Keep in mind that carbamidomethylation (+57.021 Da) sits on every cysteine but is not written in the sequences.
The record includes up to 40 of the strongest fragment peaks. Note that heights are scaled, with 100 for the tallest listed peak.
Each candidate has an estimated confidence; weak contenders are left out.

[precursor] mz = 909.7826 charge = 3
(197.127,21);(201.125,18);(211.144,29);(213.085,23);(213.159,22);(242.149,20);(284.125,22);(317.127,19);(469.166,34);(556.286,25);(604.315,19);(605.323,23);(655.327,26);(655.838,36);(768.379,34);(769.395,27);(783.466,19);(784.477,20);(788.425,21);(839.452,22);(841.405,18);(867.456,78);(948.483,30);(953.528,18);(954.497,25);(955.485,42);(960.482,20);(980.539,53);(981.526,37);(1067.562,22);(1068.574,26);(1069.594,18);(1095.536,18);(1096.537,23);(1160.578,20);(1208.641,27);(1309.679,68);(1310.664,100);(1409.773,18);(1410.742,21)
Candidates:
1) RFFPGYVLVEMEMTDETWHLVK [0.90]
Modified residues: none | Theoretical neutral mass: 2726.3237 Da | Protein match: Transcription termination/antitermination protein NusG (nusG, Q1LI15) | Protein's organism: Cupriavidus metallidurans | Observed mass: 2726.326 Da
Peak labels:
- b5+, 605.323
- b6+, 768.379
- y6+, 783.466
- b7+, 867.456
- b8+, 980.539
- b10+, 1208.641

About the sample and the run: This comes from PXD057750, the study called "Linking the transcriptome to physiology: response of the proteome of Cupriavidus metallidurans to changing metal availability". The sample was taken from Cupriavidus metallidurans CH34. Experimental condition: medium: Tris-buffered mineral salt medium with sodium gluconate. Proteolytic enzyme: trypsin. Note that the data were acquired on Orbitrap Exploris 480 with HCD fragmentation.